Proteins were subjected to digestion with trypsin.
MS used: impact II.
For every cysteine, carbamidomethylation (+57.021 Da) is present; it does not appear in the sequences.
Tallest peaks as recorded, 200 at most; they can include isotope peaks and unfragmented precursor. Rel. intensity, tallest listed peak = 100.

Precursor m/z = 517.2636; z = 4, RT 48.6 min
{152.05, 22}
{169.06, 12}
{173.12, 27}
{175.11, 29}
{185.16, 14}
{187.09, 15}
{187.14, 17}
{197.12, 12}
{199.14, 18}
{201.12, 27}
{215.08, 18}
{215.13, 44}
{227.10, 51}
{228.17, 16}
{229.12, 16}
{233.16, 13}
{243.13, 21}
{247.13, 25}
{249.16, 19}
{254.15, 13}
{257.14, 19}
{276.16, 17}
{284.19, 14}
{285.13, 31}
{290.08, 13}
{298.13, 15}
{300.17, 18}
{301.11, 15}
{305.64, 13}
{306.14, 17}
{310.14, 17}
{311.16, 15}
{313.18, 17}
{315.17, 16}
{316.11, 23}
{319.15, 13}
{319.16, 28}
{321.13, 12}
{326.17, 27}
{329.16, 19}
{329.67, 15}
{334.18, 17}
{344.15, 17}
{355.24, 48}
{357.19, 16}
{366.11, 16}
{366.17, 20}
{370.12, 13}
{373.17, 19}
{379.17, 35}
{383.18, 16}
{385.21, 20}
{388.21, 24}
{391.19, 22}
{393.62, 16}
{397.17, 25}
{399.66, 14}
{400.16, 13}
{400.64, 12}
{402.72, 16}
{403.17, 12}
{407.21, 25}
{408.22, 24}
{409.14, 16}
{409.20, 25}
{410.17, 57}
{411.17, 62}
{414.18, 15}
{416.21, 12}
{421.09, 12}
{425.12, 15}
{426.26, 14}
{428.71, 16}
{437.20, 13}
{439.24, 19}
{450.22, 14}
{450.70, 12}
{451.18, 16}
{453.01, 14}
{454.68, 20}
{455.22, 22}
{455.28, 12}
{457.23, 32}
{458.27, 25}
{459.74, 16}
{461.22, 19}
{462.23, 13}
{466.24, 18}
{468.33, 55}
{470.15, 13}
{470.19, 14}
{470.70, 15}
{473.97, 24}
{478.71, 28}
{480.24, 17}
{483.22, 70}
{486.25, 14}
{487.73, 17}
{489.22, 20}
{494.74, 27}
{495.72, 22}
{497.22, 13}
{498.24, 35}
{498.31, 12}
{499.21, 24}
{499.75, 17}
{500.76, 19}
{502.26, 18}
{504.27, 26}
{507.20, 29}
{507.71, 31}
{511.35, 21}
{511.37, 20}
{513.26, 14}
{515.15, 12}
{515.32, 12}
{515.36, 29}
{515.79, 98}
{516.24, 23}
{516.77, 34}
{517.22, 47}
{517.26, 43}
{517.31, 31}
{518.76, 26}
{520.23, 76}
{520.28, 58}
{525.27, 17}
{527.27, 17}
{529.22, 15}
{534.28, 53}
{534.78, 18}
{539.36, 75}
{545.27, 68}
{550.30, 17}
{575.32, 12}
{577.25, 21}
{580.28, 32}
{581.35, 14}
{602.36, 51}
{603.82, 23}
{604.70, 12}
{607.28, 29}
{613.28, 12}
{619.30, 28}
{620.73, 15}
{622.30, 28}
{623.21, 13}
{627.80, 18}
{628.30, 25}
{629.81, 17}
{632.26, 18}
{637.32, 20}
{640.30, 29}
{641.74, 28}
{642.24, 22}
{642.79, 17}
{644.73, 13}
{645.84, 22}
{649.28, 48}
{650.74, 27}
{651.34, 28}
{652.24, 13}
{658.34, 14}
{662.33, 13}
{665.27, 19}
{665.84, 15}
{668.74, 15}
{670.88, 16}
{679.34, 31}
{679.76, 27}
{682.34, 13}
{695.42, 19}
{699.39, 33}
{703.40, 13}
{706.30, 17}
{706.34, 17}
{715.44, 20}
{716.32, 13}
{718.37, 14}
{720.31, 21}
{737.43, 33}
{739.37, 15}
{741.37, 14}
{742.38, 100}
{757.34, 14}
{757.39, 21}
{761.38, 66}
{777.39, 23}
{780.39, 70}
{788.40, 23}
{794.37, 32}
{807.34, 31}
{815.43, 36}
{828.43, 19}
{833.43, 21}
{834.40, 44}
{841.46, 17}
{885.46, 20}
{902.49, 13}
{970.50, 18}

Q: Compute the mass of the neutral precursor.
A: 2065.025 Da = 4 × (m/z − 1.00728).

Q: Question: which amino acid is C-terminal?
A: Lysine, K.

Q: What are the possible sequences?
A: RVVIACEGNPEVPVHFDK - 0.99

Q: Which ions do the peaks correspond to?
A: 742.38 y(6); 539.36 b(5); 468.33 b(4); 534.28 y(9) 2+; 355.24 b(3); 517.26 p 4+; 699.39 b(6); 628.30 y(5)-NH3; 409.20 y(3); 637.32 y(17) 3+; 885.46 b(8); 511.37 a(5); 828.43 b(7); 534.78 y(9) 2+ isotope; 970.50 y(8); 841.46 y(7); 525.27 y(9)-H2O 2+

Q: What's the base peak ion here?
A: m/z 742.38, ion y(6), the last 6 residues (PVHFDK), charge 1+.